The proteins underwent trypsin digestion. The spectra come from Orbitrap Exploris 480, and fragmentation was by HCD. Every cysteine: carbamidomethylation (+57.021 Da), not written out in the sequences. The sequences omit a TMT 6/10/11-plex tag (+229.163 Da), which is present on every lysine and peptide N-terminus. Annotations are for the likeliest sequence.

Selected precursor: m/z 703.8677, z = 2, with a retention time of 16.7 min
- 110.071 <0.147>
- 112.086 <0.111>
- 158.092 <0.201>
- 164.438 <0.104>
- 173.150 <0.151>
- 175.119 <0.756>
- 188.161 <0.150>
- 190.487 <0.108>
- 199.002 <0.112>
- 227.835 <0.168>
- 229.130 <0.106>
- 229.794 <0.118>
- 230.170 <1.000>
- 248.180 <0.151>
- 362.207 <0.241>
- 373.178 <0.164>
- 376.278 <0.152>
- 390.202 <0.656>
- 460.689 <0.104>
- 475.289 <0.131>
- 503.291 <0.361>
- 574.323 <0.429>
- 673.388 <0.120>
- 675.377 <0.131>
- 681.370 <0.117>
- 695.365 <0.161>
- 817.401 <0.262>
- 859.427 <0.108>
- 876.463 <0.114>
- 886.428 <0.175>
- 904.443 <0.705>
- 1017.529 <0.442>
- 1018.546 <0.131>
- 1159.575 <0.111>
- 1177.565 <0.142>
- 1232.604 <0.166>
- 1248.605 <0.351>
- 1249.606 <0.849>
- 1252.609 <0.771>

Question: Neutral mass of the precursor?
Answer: Applying (m/z − 1.00728) × 2 yields 1405.721 Da.

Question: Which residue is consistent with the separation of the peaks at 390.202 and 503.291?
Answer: Observed difference: 113.089. Matching residue: leucine or isoleucine (L/I). Residue mass: 113.084.

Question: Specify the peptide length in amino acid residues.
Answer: Number of residues: 11.

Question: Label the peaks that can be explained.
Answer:
112.086  immonium R-NH3
158.092  y1-NH3
175.119  y1
229.130  y2-NH3
230.170  whole tag
362.207  a1
373.178  y4-NH3
390.202  b1
475.289  a2
503.291  b2
574.323  b3
695.365  prec-NH3²⁺
817.401  b5
886.428  b6-H2O
904.443  b6
1017.529  b7
1232.604  b10

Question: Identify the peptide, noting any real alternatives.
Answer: CLAENSLGSAR
Confidence: high

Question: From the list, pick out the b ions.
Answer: b1, b2, b3, b5, b6, b7 and b10.

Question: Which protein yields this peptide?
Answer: Neural cell adhesion molecule L1 (L1CAM, P32004), residues 312 to 322.

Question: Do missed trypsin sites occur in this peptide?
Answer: No missed sites.

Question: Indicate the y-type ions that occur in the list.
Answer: y1.